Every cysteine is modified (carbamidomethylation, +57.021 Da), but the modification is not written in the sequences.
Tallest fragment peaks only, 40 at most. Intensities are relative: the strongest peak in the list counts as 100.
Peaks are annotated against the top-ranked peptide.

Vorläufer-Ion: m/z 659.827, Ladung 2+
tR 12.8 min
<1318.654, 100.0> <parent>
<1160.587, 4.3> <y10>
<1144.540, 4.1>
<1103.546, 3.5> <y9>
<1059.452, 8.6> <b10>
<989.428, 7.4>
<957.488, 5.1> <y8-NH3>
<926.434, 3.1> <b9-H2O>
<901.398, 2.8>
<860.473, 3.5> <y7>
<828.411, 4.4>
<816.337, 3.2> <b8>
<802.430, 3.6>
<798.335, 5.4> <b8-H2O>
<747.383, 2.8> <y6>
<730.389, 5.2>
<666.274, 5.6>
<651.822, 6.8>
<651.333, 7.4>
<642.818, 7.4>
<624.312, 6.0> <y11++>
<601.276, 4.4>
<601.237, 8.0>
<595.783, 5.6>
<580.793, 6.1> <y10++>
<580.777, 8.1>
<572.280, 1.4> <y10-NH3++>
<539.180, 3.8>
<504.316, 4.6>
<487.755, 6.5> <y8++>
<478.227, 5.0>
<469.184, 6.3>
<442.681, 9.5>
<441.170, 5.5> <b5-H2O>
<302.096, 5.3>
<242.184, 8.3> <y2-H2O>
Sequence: ASGENLEDKDIK - confident
PTMs: none
Backbone bonds with an ion: 8 of 11
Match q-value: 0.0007
From protein: Uncharacterized protein (SAMN05444388_102209, A0A1M5IQB6)
Location: 74-85
Protein's organism: Flavobacterium johnsoniae

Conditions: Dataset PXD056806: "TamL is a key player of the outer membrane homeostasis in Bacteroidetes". This one is from Flavobacterium johnsoniae. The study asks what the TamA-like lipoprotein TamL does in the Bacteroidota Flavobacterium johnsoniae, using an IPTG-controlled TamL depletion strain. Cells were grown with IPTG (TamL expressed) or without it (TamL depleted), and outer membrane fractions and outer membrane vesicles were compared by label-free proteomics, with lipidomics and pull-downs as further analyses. Experimental condition: medium: CYE medium. Digested with trypsin. Mass spectrometer: timsTOF Pro.